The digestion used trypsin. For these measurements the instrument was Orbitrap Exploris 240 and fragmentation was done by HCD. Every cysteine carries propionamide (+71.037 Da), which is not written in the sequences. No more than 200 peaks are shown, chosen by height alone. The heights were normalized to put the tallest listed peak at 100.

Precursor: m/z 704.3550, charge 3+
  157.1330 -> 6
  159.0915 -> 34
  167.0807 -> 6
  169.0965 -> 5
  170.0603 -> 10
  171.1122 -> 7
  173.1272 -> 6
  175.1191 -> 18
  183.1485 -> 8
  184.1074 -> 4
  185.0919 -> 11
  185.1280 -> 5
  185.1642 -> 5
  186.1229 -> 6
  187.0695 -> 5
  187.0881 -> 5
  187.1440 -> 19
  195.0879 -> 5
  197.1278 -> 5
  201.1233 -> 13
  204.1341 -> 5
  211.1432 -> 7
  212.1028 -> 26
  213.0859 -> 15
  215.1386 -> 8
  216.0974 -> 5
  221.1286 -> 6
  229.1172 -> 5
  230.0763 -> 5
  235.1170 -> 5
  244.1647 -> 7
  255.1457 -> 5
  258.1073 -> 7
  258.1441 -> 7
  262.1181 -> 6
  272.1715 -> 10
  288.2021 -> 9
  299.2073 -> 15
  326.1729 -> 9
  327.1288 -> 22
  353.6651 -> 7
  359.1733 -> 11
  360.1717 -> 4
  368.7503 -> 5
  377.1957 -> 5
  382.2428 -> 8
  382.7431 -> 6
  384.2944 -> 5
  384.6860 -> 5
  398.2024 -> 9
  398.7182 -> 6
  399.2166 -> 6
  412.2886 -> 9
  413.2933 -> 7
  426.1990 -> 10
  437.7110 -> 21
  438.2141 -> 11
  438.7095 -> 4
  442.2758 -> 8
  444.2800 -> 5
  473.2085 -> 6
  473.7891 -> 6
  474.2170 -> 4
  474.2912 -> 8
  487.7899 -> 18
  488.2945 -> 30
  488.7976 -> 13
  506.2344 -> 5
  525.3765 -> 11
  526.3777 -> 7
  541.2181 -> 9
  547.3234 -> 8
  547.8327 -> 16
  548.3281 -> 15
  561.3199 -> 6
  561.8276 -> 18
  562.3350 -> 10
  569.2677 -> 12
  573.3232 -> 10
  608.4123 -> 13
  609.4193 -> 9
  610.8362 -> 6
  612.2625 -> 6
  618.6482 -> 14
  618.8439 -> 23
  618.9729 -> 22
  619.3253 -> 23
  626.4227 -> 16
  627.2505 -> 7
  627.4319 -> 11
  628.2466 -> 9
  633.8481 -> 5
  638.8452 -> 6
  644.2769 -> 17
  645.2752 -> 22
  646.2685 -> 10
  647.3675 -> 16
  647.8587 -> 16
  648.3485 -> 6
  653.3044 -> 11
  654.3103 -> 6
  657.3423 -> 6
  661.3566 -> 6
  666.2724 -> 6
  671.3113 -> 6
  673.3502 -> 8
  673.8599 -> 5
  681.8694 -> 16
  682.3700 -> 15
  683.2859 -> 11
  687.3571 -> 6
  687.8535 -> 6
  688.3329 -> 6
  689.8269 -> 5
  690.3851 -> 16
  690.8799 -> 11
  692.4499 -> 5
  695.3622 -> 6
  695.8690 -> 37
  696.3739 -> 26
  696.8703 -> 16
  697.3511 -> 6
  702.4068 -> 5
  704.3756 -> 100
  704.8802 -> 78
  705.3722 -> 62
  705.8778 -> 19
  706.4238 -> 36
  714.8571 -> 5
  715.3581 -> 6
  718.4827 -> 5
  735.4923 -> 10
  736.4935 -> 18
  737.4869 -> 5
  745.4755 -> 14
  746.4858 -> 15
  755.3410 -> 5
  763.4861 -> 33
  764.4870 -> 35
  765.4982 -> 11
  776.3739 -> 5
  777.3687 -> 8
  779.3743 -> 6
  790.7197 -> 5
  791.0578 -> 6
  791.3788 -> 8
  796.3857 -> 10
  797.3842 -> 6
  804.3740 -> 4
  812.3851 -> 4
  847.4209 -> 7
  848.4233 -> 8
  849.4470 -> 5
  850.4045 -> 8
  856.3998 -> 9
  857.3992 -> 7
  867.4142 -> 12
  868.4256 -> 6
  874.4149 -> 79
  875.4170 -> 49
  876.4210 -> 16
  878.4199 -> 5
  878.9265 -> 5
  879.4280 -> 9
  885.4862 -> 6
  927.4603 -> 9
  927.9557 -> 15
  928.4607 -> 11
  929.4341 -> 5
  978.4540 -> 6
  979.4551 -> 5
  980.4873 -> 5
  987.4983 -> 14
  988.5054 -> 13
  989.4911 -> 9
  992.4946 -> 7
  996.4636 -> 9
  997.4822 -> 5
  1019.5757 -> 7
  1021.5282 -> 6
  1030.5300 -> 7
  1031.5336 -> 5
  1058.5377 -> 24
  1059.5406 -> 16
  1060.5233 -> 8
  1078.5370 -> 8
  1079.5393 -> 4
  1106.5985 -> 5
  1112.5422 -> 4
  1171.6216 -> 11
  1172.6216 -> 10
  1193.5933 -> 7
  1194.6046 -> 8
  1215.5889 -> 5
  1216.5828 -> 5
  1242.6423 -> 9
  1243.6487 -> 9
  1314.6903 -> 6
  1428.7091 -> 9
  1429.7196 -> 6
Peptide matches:
1. SGIPDNVDAALALPAHSYSGR [high]
Calculated monoisotopic mass: 2110.0443 Da | Share of listed intensity explained: 19% | Backbone bonds with an ion: 12 of 20 | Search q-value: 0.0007 | Order not fixed by the main ion series: S1-I3, P4-V7, S17-G20
Fragment matches: 175.12 (y1) | 258.14 (b3) | 353.67 (y6²⁺) | 437.71 (y8²⁺) | 438.21 (y8²⁺ 13C) | 569.27 (y5) | 648.35 (y13-H2O²⁺) | 657.34 (y13²⁺) | 714.86 (y14²⁺) | 715.36 (y14²⁺ 13C) | 777.37 (y7) | 856.40 (y8-H2O) | 857.40 (y8-H2O 13C) | 874.41 (y8) | 875.42 (y8 13C) | 876.42 (y8 13C2) | 927.46 (y18²⁺) | 927.96 (y18²⁺ 13C) | 928.46 (y18²⁺ 13C2) | 987.50 (y9) | 988.51 (y9 13C) | 1058.54 (y10) | 1059.54 (y10 13C) | 1171.62 (y11) | 1172.62 (y11 13C) | 1242.64 (y12) | 1243.65 (y12 13C) | 1428.71 (y14) | 1429.72 (y14 13C)